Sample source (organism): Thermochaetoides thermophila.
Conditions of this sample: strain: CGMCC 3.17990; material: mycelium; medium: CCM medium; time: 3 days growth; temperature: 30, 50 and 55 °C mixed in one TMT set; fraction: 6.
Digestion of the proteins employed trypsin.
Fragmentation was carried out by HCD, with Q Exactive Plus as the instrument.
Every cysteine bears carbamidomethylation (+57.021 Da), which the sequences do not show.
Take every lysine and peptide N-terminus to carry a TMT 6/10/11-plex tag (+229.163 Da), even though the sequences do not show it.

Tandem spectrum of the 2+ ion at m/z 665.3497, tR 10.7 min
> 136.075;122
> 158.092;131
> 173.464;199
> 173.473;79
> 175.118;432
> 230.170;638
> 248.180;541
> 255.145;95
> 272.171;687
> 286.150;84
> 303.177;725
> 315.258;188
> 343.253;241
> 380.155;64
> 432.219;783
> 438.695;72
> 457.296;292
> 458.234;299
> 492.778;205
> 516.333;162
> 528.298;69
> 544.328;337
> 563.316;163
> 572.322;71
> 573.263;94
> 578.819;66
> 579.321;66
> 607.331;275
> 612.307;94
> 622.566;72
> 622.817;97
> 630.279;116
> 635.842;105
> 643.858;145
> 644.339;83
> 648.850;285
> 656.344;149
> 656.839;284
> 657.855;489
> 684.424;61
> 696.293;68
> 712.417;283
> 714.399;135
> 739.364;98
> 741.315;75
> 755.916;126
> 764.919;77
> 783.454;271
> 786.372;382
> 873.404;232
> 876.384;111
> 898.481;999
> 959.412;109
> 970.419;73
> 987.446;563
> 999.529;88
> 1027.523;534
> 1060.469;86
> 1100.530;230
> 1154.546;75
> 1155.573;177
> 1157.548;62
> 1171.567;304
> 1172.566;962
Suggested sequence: LNSPAADEQR, 0.99
Mods: only the fixed ones
Elemental formula: C52[13C]4H93N16[15N]O20
Calculated mass: 1328.6887 Da
Backbone bonds with an ion: 8 of 9
Measured neutral mass: 1328.685 Da
Annotation: 175.118 -> y_1 +R; 303.177 -> y_2 +Q; 432.219 -> y_3 +E; 786.372 -> y_7; 873.404 -> y_8 +S; 987.446 -> y_9 +N; 343.253 -> b_1 +L; 457.296 -> b_2 +N; 544.328 -> b_3 +S; 712.417 -> b_5 +PA; 783.454 -> b_6 +A; 898.481 -> b_7 +D; 1027.523 -> b_8 +E; 1155.573 -> b_9 +Q; 158.092 -> y_1-17; 286.150 -> y_2-17; 970.419 -> y_9-17; 315.258 -> a_1; 516.333 -> a_3; 684.424 -> a_5; 999.529 -> a_8; 656.344 -> parent-18^2; 656.839 -> parent-17^2; 230.170 -> tag ion